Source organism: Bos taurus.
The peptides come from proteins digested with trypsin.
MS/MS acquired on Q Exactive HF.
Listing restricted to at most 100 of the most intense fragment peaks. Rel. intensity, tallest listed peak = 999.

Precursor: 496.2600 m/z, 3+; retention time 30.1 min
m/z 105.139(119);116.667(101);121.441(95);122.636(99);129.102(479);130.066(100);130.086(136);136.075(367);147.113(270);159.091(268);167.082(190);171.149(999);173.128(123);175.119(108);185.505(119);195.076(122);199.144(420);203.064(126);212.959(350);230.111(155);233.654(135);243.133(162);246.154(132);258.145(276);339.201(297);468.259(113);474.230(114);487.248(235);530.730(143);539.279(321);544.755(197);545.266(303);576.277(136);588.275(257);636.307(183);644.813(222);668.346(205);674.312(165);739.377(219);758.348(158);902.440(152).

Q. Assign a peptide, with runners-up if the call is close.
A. VVLSDAYAHQQQK
P(correct): 99%

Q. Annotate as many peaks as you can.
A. 147.113 (y1), 668.346 (y5), 739.377 (y6), 902.440 (y7), 487.248 (y8^2), 544.755 (y9^2), 588.275 (y10^2), 644.813 (y11^2), 199.144 (b2), 129.102 (y1-H2O), 130.086 (y1-NH3), 258.145 (y2-NH3), 636.307 (y11-NH3^2), 171.149 (a2), 203.064 (int SD), 136.075 (imm. Y)
Likely also present: SRTEAESWYQTK/3 at m/z 495.90, with 474.230 (b4), 539.279 (y4), 545.266 (b5), 674.312 (b6)